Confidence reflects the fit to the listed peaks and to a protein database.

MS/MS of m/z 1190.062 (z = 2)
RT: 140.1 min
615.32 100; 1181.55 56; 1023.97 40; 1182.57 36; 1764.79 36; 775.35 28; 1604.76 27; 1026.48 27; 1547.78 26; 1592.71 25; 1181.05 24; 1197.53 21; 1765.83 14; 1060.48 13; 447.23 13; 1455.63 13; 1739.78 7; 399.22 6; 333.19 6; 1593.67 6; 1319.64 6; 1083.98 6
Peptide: LVDALQFHEEHGEVC[Carbamidomethyl]PANWK (almost certain, 99%)
Mods: carbamidomethylation on C15
Formula: C106H155N29O32S
Monoisotopic mass: 2378.1114 Da
Explained intensity: 91%
Bonds covered: 12 of 19
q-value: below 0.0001
Source protein: Thioredoxin peroxidase (tsaA, Q88NW9)
Organism: Pseudomonas putida
Residues the ladder does not order: L1-V2, L5-Q6, G12-V14, P16-A17, W19-K20
Peak labels:
y2+ 333.19
b4+ 399.22
y3+ 447.23
y5+ 615.32
y6+ 775.35
b18++ 1023.97
y17++ 1026.48
y9+ 1060.48
y18++ 1083.98
precursor-H2O++ 1181.05
precursor-NH3++ 1181.55
b10+ 1182.57
y10+ 1197.53
b11+ 1319.64
y12+ 1455.63
y13+ 1592.71
b14+ 1604.76
y14+ 1739.78
b15+ 1764.79

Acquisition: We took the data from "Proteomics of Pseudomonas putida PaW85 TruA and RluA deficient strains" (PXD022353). The sample was taken from Pseudomonas putida KT2440. Recorded for this sample: strain: PaW85 (KT2440 isogenic); material: whole cells; genotype: wild type; medium: M9 glucose + casamino acids; time: mid-log phase. Proteolytic enzyme: trypsin. MS used: LTQ Orbitrap XL.